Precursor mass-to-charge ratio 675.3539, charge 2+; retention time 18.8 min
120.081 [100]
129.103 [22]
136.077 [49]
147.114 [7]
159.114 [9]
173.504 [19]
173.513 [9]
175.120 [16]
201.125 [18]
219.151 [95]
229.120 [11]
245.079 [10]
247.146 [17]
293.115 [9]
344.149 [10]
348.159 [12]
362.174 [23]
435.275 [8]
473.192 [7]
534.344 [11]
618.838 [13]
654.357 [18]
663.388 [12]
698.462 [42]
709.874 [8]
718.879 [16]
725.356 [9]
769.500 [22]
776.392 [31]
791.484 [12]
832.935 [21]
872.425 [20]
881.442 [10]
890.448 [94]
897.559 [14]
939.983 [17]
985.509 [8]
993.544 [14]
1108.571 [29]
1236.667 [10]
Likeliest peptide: C[Carbamidomethyl]YEQAPLTVLR, 70%
Observed mass: 1348.693 Da
Assigned peaks: 136.077 is Imm-Y; 175.120 is y1; 698.462 is y6; 769.500 is y7; 897.559 is y8

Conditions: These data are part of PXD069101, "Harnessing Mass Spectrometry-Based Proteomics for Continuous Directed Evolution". Sample origin: Saccharomyces cerevisiae. Experimental condition: method: nano C18 LC, Orbitrap Fusion DDA, label-free. Proteins were proteolysed with trypsin. The method of fragmentation was HCD.